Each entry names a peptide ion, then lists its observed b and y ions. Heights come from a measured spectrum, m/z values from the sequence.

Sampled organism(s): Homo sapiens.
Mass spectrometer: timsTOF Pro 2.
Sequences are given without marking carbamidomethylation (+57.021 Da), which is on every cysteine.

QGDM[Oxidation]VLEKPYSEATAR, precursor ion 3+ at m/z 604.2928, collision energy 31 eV
301.114 26 b3
347.204 26 y3
418.241 54 y4
447.719 40 y8^2+
448.150 45 b4
511.767 43 y9^2+
547.218 23 b5
547.283 36 y5
576.288 60 y10^2+
632.830 100 y11^2+
634.315 73 y6
660.302 21 b6
682.364 64 y12^2+
755.882 36 y13^2+
789.345 22 b7
797.379 59 y7
813.396 48 y14^2+
841.906 35 y15^2+
894.432 47 y8
917.440 28 b8
1022.527 5 y9

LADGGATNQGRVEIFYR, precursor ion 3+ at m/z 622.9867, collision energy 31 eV
300.155 56 b3
414.198 34 b5
691.855 59 b14^2+
691.862 100 y11^2+
755.892 60 y13^2+
841.916 34 y15^2+
877.434 50 y16^2+

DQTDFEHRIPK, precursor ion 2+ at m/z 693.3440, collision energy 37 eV
244.166 77 y2
460.167 34 b4
513.351 78 y4
650.410 100 y5
736.278 71 b6
779.452 40 y6
873.337 62 b7
926.521 79 y7
1029.438 57 b8
1041.548 63 y8
1142.522 71 b9
1142.595 53 y9
1239.575 44 b10

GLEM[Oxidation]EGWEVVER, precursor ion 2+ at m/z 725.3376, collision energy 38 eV
300.155 60 b3
304.162 45 y2
403.230 89 y3
447.191 90 b4
502.298 80 y4
576.233 68 b5
631.341 94 y5
633.255 52 b6
817.420 56 y6
819.334 52 b7
874.442 44 y7
948.377 45 b8
1003.484 100 y8
1047.445 77 b9
1150.520 42 y9
1279.562 48 y10

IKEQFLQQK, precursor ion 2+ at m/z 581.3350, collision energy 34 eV
242.186 44 b2
275.171 6 y2
371.229 43 b3
403.230 41 y3
499.287 54 b4
516.314 50 y4
646.356 35 b5
663.382 43 y5
759.440 40 b6
791.441 69 y6
887.499 43 b7
920.484 100 y7
1015.557 15 b8
1048.579 47 y8